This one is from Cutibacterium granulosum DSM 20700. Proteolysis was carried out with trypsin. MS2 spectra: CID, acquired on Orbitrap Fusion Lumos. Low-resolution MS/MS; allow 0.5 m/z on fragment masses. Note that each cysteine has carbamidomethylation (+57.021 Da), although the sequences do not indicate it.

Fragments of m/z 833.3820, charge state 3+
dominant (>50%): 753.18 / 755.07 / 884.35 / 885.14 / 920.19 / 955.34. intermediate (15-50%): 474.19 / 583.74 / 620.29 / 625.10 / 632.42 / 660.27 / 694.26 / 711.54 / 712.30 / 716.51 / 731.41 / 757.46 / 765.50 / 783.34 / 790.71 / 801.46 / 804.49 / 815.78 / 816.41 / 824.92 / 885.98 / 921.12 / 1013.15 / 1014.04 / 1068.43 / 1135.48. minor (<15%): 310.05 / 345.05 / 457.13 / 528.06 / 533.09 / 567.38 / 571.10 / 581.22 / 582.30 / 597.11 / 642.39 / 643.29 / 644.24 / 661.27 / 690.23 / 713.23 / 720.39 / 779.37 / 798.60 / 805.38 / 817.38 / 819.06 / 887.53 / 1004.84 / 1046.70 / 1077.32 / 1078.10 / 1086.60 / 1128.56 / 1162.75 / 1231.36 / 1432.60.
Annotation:
345.05	b3
457.13	b4-NH3
474.19	b4
567.38	y5
643.29	b5-NH3
660.27	b5
661.27	b5 isotope
711.54	y12 2+
731.41	b6
755.07	y13 2+
779.37	y7
804.49	y14 2+
884.35	y15 2+
920.19	y16 2+
1013.15	y17 2+
1135.48	y19 2+
1162.75	b20 2+
Hits:
#1 NDDEWACVSAWQTRPDGVHVR	99%
Modifications: only the fixed ones | Formula: C106H156N34O35S | Intensity explained: 36% | Bond coverage: 11 of 20 | Protein's organism: Cutibacterium granulosum | Neutral mass: 2497.124 Da | Order not shown by the fragments: N1-D2, A10-R14, P15-D16, G17-V20